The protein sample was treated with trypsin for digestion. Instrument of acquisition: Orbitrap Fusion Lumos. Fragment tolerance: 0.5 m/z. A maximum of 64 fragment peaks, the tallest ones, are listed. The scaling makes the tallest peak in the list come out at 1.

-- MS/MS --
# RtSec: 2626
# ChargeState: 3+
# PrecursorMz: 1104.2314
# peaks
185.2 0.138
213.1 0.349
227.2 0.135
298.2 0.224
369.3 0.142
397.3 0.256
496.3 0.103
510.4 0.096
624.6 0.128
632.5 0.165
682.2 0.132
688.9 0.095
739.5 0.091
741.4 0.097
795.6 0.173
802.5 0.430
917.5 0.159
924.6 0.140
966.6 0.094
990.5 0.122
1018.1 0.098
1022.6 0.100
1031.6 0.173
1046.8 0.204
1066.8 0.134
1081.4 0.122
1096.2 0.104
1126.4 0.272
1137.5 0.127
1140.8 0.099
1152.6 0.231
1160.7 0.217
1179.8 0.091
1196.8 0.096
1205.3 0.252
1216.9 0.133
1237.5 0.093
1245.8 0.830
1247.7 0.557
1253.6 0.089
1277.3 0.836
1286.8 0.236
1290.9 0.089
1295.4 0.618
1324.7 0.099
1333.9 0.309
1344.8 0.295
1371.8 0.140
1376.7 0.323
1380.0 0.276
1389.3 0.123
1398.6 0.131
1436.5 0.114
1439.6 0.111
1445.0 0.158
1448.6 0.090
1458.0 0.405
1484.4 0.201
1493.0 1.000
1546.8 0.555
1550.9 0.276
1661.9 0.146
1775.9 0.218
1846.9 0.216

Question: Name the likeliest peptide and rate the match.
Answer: VLIPEAVVGELESQANDGLESGWDGLSELKR
Probability: 0.99
Could also be: none

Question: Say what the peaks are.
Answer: 185.2 a2, 213.1 b2, 624.6 y11^2, 632.5 y5, 688.9 y12^2, 802.5 y7, 917.5 y8, 1022.6 y19-H2O^2, 1031.6 y19^2, 1096.2 y20^2, 1152.6 y21^2, 1160.7 y10, 1216.9 y22^2, 1245.8 y23^2, 1247.7 y11, 1295.4 y24^2, 1344.8 y25^2, 1376.7 y12, 1445.0 y27^2, 1448.6 b28^2, 1484.4 y28-H2O^2, 1493.0 y28^2, 1546.8 y14, 1661.9 y15, 1775.9 y16, 1846.9 y17

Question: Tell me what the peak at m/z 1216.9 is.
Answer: m/z 1216.9 is identified as y22^2, representing the last 22 residues (ELESQANDGLESGWDGLSELKR), charge 2+.

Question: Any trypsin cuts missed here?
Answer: 1, after K30.

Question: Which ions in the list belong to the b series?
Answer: b2 and b28.

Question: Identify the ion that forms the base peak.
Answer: m/z 1493.0: y28^2, the last 28 residues (PEAVVGELESQANDGLESGWDGLSELKR), charge 2+.